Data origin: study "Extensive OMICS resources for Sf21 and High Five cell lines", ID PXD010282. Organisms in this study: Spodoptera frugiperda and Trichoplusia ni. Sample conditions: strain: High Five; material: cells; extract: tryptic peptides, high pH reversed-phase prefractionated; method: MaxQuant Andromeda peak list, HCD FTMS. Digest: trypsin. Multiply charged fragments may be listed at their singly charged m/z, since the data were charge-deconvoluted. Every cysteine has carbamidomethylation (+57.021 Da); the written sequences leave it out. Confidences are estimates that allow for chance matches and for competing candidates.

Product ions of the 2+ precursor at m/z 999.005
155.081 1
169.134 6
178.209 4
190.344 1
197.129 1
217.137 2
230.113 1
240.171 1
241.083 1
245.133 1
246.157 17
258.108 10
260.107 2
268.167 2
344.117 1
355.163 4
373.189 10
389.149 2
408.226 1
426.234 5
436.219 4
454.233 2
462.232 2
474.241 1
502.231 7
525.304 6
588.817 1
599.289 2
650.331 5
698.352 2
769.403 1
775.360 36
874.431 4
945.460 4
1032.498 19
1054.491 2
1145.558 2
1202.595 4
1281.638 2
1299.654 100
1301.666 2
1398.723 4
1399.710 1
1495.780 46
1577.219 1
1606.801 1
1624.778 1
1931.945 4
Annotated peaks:
  246.157 y2
  462.232 y4
  775.360 y7
  874.431 y8
  945.460 y9
  1032.498 y10
  1145.558 y11
  1202.595 y12
  1299.654 y13
  650.331 y13²⁺
  1398.723 y14
  1495.780 y15
  245.133 b2
  373.189 b3
  502.231 b4
  599.289 b5
  698.352 b6
  1281.638 y13-H2O
  1606.801 y16-H2O
  217.137 a2
  474.241 a4
  155.081 internal PG
  169.134 internal PV-CO
  197.129 internal PV
  230.113 internal QE-CO
  258.108 internal QE
  260.107 internal MQ
  268.167 internal PGI
  355.163 internal QEP
  389.149 internal MQE
  426.234 internal PGISA
  454.233 internal QEPV
  525.304 internal PGISAV
Sequences that fit:
* LMQEPVPGISAVPSETN[+0.9840]AR (confidence 98%)
Modifications: deamidation on N17; Molecular formula: C85H141N23O30S; Monoisotopic mass: 1995.9935 Da; Explained intensity: 92%; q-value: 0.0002; Protein match: SFRICE_005406 (LOC118275175, A0A2H1W6K4); Measured neutral mass: 1995.995 Da; Order not shown by the fragments: L1-M2, P13-E15, T16-N17, A18-R19